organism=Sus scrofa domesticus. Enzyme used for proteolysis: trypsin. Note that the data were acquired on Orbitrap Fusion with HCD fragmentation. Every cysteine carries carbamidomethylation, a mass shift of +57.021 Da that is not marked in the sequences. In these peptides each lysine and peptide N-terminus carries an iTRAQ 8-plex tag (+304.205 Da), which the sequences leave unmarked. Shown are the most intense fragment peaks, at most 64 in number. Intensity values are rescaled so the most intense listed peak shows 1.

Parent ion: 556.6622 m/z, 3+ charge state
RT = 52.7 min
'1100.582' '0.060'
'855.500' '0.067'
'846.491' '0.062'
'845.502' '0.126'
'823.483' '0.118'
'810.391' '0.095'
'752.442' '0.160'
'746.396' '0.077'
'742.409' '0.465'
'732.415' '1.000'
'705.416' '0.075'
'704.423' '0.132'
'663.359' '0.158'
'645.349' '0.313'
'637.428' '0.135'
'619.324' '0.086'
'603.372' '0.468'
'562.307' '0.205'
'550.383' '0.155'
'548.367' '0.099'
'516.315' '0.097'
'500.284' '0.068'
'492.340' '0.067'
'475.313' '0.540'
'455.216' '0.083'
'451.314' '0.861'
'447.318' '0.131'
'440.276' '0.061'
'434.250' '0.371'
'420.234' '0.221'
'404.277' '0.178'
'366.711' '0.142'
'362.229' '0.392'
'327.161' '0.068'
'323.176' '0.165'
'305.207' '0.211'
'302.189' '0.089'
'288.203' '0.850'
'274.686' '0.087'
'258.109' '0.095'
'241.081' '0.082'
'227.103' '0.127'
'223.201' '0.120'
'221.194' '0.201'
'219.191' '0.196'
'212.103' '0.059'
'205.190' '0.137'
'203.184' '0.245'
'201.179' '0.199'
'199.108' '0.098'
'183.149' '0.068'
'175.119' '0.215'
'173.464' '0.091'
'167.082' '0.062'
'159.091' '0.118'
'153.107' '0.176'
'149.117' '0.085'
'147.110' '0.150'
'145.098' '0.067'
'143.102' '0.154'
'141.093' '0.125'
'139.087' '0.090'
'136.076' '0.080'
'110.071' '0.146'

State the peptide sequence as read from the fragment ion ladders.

Charge 3+ and m/z 556.6622 put the neutral mass of the precursor at 1666.965 Da.

We read the y series from the C-terminus, starting from water plus a proton (19.018):
y1 451.314: +432.296 = K(+304.21)
y2 550.383: +99.069 = V
y3 637.428: +87.045 = S
y4 752.442: +115.014 = D
y5 823.483: +71.041 = A
MH+ exceeds the last y ion by 844.49, corresponding to an open gap

b series, read from the N-terminus, starting from a proton (1.007):
b1 362.229: +361.222 = G with the terminal +304.21
b2 475.313: +113.084 = L/I
b3 603.372: +128.059 = Q
b4 732.415: +129.043 = E
b5 845.502: +113.087 = L/I

The peptide assignment is GLQEIADSVK, for which the calculated mass is 1666.972 Da. The ladders do not distinguish L from I.

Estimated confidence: 99%
Annotated peaks: b1 362.23; a2 447.32; y1 451.31; b2 475.31; y2 550.38; b3 603.37; y3 637.43; y9-NH3 2+ 645.35; a4 704.42; b4 732.42; y4 752.44; y5 823.48; b5 845.50; b8-H2O 1100.58